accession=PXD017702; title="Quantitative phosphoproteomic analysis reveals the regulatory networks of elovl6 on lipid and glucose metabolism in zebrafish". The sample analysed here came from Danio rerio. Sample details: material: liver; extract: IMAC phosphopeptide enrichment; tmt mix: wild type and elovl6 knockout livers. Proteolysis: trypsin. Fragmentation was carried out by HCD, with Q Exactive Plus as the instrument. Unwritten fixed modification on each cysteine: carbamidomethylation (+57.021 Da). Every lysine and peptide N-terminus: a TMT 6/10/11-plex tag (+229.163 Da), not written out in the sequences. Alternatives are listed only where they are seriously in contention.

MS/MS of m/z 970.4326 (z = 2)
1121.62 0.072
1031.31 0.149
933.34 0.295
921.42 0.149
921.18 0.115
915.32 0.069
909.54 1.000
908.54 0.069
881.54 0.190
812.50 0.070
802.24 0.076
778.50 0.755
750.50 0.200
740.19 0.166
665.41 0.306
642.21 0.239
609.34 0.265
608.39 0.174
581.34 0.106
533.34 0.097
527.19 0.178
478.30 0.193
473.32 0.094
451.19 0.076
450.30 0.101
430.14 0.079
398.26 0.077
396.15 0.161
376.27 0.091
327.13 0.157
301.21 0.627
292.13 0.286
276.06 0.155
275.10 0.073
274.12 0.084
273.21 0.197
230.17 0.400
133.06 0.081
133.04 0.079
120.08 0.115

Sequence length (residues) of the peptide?
15 residues in total.

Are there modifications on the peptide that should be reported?
Yes. On the peptide: phosphorylation on S11.

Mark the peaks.
292.13 y2 +CL, 1031.31 y8, 301.21 b1 +A, 398.26 b2 +P, 608.39 b4 +PL, 665.41 b5 +G, 778.50 b6 +L, 909.54 b7 +M, 1121.62 b9 +PD, 274.12 y2-H2O, 933.34 y8-H3PO4, 273.21 a1, 750.50 a6, 881.54 a7, 276.06 int. DC, 327.13 int. PDN, 478.30 int. PPLGL, 609.34 int. PPLGLM, 740.19 int. PDNS[+79.9663]MD, 133.04 imm(C(cam)), 230.17 cleaved tag

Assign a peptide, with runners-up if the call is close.
1. APPLGLMPDNS[+79.9663]MDCL | 99%

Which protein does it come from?
Histone chaperone asf1b-B (asf1bb, Q6NY34), residues 183 to 197.